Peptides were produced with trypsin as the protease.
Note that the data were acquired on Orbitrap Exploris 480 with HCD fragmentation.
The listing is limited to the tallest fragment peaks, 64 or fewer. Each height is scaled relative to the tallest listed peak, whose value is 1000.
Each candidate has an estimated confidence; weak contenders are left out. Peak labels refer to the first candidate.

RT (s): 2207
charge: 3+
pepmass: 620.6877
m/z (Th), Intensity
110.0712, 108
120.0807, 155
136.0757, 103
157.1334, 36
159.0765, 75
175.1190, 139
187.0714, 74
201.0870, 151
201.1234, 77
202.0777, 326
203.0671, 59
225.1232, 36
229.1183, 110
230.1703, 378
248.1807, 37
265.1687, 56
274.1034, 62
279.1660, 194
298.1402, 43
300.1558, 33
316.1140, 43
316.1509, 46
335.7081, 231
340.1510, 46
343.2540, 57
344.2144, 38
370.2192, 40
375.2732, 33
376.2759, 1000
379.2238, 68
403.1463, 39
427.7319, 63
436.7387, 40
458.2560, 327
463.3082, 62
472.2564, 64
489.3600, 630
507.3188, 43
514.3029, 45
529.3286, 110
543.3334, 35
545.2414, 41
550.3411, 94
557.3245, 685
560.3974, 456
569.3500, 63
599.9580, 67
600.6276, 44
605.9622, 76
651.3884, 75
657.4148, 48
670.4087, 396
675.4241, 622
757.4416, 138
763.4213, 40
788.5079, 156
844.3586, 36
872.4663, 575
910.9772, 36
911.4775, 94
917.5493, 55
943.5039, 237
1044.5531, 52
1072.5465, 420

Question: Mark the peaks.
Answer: 376.2759 y1+ | 489.3600 y2+ | 560.3974 y3+ | 675.4241 y4+ | 788.5079 y5+ | 917.5493 y6+ | 344.2144 b1+ | 458.2560 b2+ | 557.3245 b3+ | 670.4087 b4+ | 757.4416 b5+ | 872.4663 b6+ | 943.5039 b7+ | 1072.5465 b8+ | 657.4148 y4-H2O+ | 529.3286 a3+ | 1044.5531 a8+ | 159.0765 internal DA-CO | 187.0714 internal DA | 201.0870 internal AE | 201.1234 internal LS | 203.0671 internal SD | 229.1183 internal LD | 274.1034 internal SDA | 298.1402 internal LSD-H2O | 300.1558 internal LDA | 316.1140 internal DAE | 316.1509 internal LSD | 403.1463 internal SDAE | 230.1703 tag ion

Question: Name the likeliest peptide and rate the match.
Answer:
* (tmt)-NNVLSDAELDALK(tmt) (firm)

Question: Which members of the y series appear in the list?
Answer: y1, y2, y3, y4, y5 and y6.